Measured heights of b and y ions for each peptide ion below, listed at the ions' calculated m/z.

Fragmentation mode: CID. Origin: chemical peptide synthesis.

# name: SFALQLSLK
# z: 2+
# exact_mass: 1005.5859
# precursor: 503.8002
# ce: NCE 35
m/z | I | Annotation
772.493 | 999 | y7
701.456 | 375 | y6
588.372 | 355 | y5
235.108 | 320 | b2
306.145 | 282 | b3
460.284 | 240 | y8²⁺
460.313 | 240 | y4
347.229 | 227 | y3
419.229 | 167 | b4
660.372 | 160 | b6
747.404 | 95 | b7
260.197 | 85 | y2
547.287 | 83 | b5
860.488 | 61 | b8
386.750 | 39 | y7²⁺
147.113 | 17 | y1
919.561 | 4 | y8
294.689 | 3 | y5²⁺
351.231 | 1 | y6²⁺

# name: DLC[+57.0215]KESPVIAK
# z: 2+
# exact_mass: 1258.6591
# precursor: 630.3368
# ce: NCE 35
m/z | I | Annotation
743.430 | 999 | y7
516.281 | 974 | y9²⁺
871.525 | 660 | y8
572.823 | 643 | y10²⁺
614.387 | 623 | y6
389.149 | 354 | b3
1042.524 | 329 | b9
929.440 | 303 | b8
527.355 | 261 | y5
1113.561 | 260 | b10
646.286 | 219 | b5
218.150 | 174 | y2
331.234 | 152 | y3
1031.555 | 122 | y9
733.319 | 98 | b6
229.118 | 88 | b2
521.766 | 71 | b9²⁺
436.266 | 62 | y8²⁺
415.689 | 34 | b7²⁺
557.284 | 32 | b10²⁺
430.302 | 25 | y4
830.371 | 22 | b7
372.219 | 22 | y7²⁺
465.223 | 16 | b8²⁺
367.163 | 9 | b6²⁺

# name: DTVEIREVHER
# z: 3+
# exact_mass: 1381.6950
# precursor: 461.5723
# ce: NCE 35
m/z | I | Annotation
583.817 | 999 | y9²⁺
534.283 | 608 | y8²⁺
469.762 | 245 | y7²⁺
441.220 | 130 | y3
217.082 | 125 | b2
270.648 | 100 | y4²⁺
413.220 | 74 | y6²⁺
445.193 | 32 | b4
540.278 | 31 | b9²⁺
540.289 | 31 | y4
221.114 | 28 | y3²⁺
843.421 | 25 | b7
304.162 | 24 | y2
634.341 | 20 | y10²⁺
422.214 | 18 | b7²⁺
175.119 | 17 | y1
669.331 | 15 | y5
604.799 | 14 | b10²⁺
316.150 | 14 | b3
825.433 | 10 | y6
942.489 | 7 | b8
357.693 | 5 | b6²⁺
558.277 | 5 | b5
471.748 | 4 | b8²⁺
714.378 | 2 | b6
938.517 | 1 | y7
335.169 | 1 | y5²⁺

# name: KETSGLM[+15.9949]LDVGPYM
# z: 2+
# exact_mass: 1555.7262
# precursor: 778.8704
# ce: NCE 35
m/z | I | Annotation
1090.545 | 999 | b10
467.196 | 449 | y4
704.345 | 439 | b13²⁺
1147.566 | 413 | b11
991.477 | 301 | b9
876.450 | 289 | b8
681.291 | 262 | y6
616.330 | 218 | b6
410.174 | 216 | y3
763.365 | 212 | b7
941.411 | 199 | y8
566.264 | 189 | y5
794.375 | 106 | y7
622.813 | 93 | b12²⁺
1198.548 | 67 | y11
1111.516 | 59 | y10
313.122 | 56 | y2
446.225 | 41 | b4
1299.596 | 38 | y12
1054.495 | 35 | y9
359.193 | 33 | b3
1407.682 | 25 | b13
503.246 | 17 | b5
574.287 | 14 | b11²⁺
258.145 | 13 | b2
1244.619 | 11 | b12
496.242 | 9 | b9²⁺
1428.639 | 6 | y13
438.728 | 5 | b8²⁺
382.186 | 4 | b7²⁺

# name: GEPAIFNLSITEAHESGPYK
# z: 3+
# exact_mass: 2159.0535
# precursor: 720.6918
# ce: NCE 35
m/z | I | Annotation
846.915 | 999 | y15²⁺
659.817 | 479 | y12²⁺
903.457 | 289 | y16²⁺
468.245 | 183 | b5
773.381 | 141 | y14²⁺
938.976 | 119 | y17²⁺
805.396 | 69 | b15²⁺
355.161 | 49 | b4
848.912 | 45 | b16²⁺
680.325 | 43 | y6
407.229 | 39 | y3
615.314 | 37 | b6
616.301 | 31 | y11²⁺
559.759 | 25 | y10²⁺
842.441 | 24 | b8
284.124 | 20 | b3
817.384 | 16 | y7
925.950 | 14 | b18²⁺
1042.557 | 12 | b10
509.235 | 10 | y9²⁺
1017.464 | 10 | y9
551.282 | 8 | y5
929.473 | 7 | b9
409.196 | 5 | y7²⁺
340.666 | 5 | y6²⁺
276.145 | 3 | y5²⁺
729.357 | 3 | b7
1272.647 | 3 | b12
716.359 | 2 | y13²⁺
444.714 | 2 | y8²⁺
232.629 | 2 | y4²⁺

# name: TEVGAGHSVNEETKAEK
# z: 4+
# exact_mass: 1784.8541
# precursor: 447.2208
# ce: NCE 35
m/z | I | Annotation
519.262 | 999 | y15³⁺
486.239 | 225 | y14³⁺
231.098 | 103 | b2
562.276 | 25 | y16³⁺
728.855 | 22 | y14²⁺
524.269 | 21 | y9²⁺
567.786 | 21 | y10²⁺
288.671 | 20 | y5²⁺
467.232 | 18 | y13³⁺
480.564 | 17 | b14³⁺
330.166 | 14 | b3
605.770 | 11 | b12²⁺
705.378 | 11 | y6
664.826 | 10 | y12²⁺
541.249 | 10 | b11²⁺
547.257 | 10 | b16³⁺
419.706 | 10 | b9²⁺
656.294 | 10 | b13²⁺
417.714 | 10 | y7²⁺
700.344 | 10 | y13²⁺
474.735 | 9 | y8²⁺
576.335 | 6 | y5
326.656 | 6 | b7²⁺
475.287 | 6 | y4
636.315 | 5 | y11²⁺
353.193 | 5 | y6²⁺
387.187 | 4 | b4
370.172 | 4 | b8²⁺
347.193 | 4 | y3
147.113 | 4 | y1
515.246 | 4 | b6
476.728 | 3 | b10²⁺
276.155 | 3 | y2
720.342 | 3 | b14²⁺
504.243 | 2 | b15³⁺
159.101 | 2 | y4³⁺
458.225 | 2 | b5
316.826 | 1 | y8³⁺
278.812 | 1 | y7³⁺
820.382 | 1 | b16²⁺
755.860 | 1 | b15²⁺
1081.491 | 1 | b11
834.420 | 1 | y7
948.463 | 1 | y8
838.405 | 1 | b9
739.337 | 1 | b8
174.100 | 1 | y3²⁺
952.448 | 1 | b10
1311.581 | 1 | b13
778.389 | 1 | y15²⁺
138.581 | 1 | y2²⁺

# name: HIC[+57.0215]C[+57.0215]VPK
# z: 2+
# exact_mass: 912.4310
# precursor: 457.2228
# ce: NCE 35
m/z | I | Annotation
663.295 | 999 | y5
670.280 | 640 | b5
244.166 | 391 | y2
776.379 | 350 | y6
251.150 | 326 | b2
571.212 | 72 | b4
252.136 | 53 | y4²⁺
503.265 | 38 | y4
388.693 | 32 | y6²⁺
147.113 | 23 | y1
343.234 | 19 | y3
767.333 | 18 | b6
286.109 | 11 | b4²⁺
335.644 | 10 | b5²⁺
384.170 | 4 | b6²⁺
332.151 | 1 | y5²⁺

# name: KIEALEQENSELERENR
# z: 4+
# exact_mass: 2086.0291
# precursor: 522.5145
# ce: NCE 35
m/z | I | Annotation
702.329 | 999 | y11²⁺
574.306 | 923 | y4
573.779 | 911 | y9²⁺
555.350 | 894 | b5
638.300 | 771 | y10²⁺
638.313 | 771 | b16³⁺
468.555 | 590 | y11³⁺
511.569 | 578 | y12³⁺
684.393 | 494 | b6
471.251 | 449 | b8²⁺
442.266 | 432 | b4
473.241 | 428 | y7²⁺
406.729 | 330 | b7²⁺
342.700 | 315 | b6²⁺
516.757 | 285 | y8²⁺
703.348 | 271 | y5
757.373 | 233 | b13²⁺
371.229 | 188 | b3
653.652 | 179 | y16³⁺
382.855 | 161 | y9³⁺
812.451 | 153 | b7
766.850 | 138 | y12²⁺
408.720 | 138 | y6²⁺
600.299 | 117 | b15³⁺
557.285 | 109 | b14³⁺
278.179 | 101 | b5²⁺
425.869 | 82 | y10³⁺
636.309 | 62 | b11²⁺
418.204 | 62 | y3
175.119 | 57 | y1
352.178 | 53 | y5²⁺
242.186 | 48 | b2
287.656 | 46 | y4²⁺
289.162 | 45 | y2
344.840 | 42 | y8³⁺
941.494 | 29 | b8
835.423 | 16 | b14²⁺
528.272 | 16 | b9²⁺
823.392 | 13 | y13²⁺
315.830 | 11 | y7³⁺
816.432 | 11 | y6
923.432 | 7 | y15²⁺
186.118 | 7 | b3²⁺
235.121 | 7 | y5³⁺
945.475 | 5 | y7
1055.537 | 4 | b9
1146.550 | 3 | y9

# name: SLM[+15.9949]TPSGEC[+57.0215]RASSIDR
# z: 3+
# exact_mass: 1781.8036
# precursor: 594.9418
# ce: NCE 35
m/z | I | Annotation
791.851 | 999 | y14²⁺
718.333 | 753 | y13²⁺
667.810 | 743 | y12²⁺
577.294 | 455 | y5
568.247 | 274 | b10²⁺
575.767 | 147 | y10²⁺
482.735 | 109 | y8²⁺
449.206 | 78 | b4
619.283 | 69 | y11²⁺
546.259 | 69 | b5
804.432 | 62 | y7
804.853 | 62 | b15²⁺
633.291 | 59 | b6
547.256 | 57 | y9²⁺
201.123 | 49 | b2
819.355 | 45 | b8
648.331 | 45 | y6
647.282 | 44 | b12²⁺
490.262 | 41 | y4
690.313 | 32 | b7
690.798 | 32 | b13²⁺
348.159 | 31 | b3
747.340 | 27 | b14²⁺
848.393 | 22 | y15²⁺
603.766 | 21 | b11²⁺
403.230 | 17 | y3
175.119 | 15 | y1
964.463 | 7 | y8
979.386 | 6 | b9
290.146 | 6 | y2
1435.659 | 5 | y13
202.119 | 4 | y3²⁺
289.151 | 2 | y5²⁺
1237.559 | 2 | y11
1150.527 | 1 | y10
1493.672 | 1 | b14

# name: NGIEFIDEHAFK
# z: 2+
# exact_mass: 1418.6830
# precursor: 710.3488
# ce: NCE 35
m/z | I | Annotation
1135.542 | 999 | y9
1006.499 | 574 | y8
746.347 | 444 | y6
859.431 | 436 | y7
285.156 | 255 | b3
631.320 | 178 | y5
624.817 | 154 | y10²⁺
653.327 | 140 | y11²⁺
1273.585 | 125 | b11
1126.516 | 121 | b10
568.275 | 107 | y9²⁺
502.277 | 97 | y4
414.198 | 93 | b4
1055.479 | 89 | b9
674.351 | 69 | b6
561.267 | 63 | b5
789.378 | 61 | b7
365.218 | 60 | y3
294.181 | 46 | y2
503.753 | 32 | y8²⁺
918.420 | 28 | b8
1248.626 | 18 | y10
430.219 | 16 | y7²⁺
563.762 | 8 | b10²⁺
528.243 | 6 | b9²⁺
637.296 | 2 | b11²⁺
1305.647 | 2 | y11

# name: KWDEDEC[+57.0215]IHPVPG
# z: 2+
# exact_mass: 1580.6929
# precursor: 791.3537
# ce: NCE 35
m/z | I | Annotation
705.311 | 999 | b11²⁺
1213.494 | 155 | b9
607.251 | 136 | b9²⁺
655.777 | 83 | b10²⁺
1409.615 | 64 | b11
1076.435 | 51 | b8
1453.605 | 38 | y12
674.278 | 37 | b5
908.429 | 29 | y8
1267.526 | 24 | y11
1152.499 | 21 | y10
1023.456 | 20 | y9
369.213 | 19 | y4
753.838 | 19 | b12²⁺
727.306 | 17 | y12²⁺
430.208 | 16 | b3
779.387 | 15 | y7
506.272 | 12 | y5
963.351 | 8 | b7
559.251 | 8 | b4
803.321 | 7 | b6
634.267 | 3 | y11²⁺
315.182 | 3 | b2
619.356 | 3 | y6
1310.547 | 2 | b10
310.182 | 2 | y6²⁺
272.160 | 1 | y3
402.164 | 1 | b6²⁺
512.232 | 1 | y9²⁺
454.718 | 1 | y8²⁺
390.197 | 1 | y7²⁺
482.179 | 1 | b7²⁺

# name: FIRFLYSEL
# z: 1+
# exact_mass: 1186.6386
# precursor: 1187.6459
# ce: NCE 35
m/z | I | Annotation
1056.551 | 999 | b8
927.493 | 233 | y7
927.509 | 233 | b7
417.261 | 147 | b3
840.477 | 120 | b6
677.413 | 85 | b5
564.329 | 72 | b4
1040.578 | 56 | y8
624.324 | 17 | y5
511.240 | 14 | y4
771.392 | 13 | y6
348.177 | 1 | y3